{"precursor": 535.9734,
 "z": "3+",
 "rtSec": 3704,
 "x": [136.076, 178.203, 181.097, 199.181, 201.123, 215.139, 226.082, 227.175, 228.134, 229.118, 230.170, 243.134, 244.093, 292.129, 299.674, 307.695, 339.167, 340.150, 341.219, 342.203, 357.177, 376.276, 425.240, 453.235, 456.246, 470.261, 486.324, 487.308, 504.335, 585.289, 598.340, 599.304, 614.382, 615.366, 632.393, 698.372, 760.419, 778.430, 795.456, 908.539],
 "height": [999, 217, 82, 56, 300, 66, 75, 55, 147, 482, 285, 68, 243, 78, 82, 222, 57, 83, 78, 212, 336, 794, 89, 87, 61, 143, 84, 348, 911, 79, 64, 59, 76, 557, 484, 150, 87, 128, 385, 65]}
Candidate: VEILNELYQQK(tmt) (secure)
Modified residues: a TMT 6/10/11-plex tag on K11 | Calculated monoisotopic mass: 1604.8977 Da | Cleavages seen: 7 of 10 | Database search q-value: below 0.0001 | Protein: Transport and Golgi organization protein 1 homolog (Mia3, Q8BI84) | Neutral mass: 1604.898 Da
Peak identities: 136.08 Y immonium; 504.34 y2; 376.28 y1; 615.37 y3-NH3; 632.39 y3; 229.12 b2; 795.46 y4; 487.31 y2-NH3; 357.18 int(LNE); 201.12 a2; 230.17 tag ion; 244.09 int(NE); 342.20 b3; 698.37 b6; 228.13 int(LN); 470.26 int(EILN); 778.43 y4-NH3; 486.32 y2-H2O; 341.22 int(ILN); 292.13 int(YQ); 614.38 y3-H2O; 226.08 int(NE-H2O); 243.13 int(EI); 215.14 int(EI-CO); 908.54 y5; 339.17 int(LNE-H2O); 199.18 int(IL-CO); 227.18 int(IL)

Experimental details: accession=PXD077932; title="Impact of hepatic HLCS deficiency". Origin (species): Mus musculus. Experimental condition: run type: fraction series; material: liver; genotype: Hlcs floxed; time: 24 h fasted; tmt mix: eGFP-injected control and iCre-injected Hlcs liver knockout; fraction: 13. Enzyme used for proteolysis: trypsin. Instrument used: Orbitrap Fusion Lumos. Fragmentation used: HCD.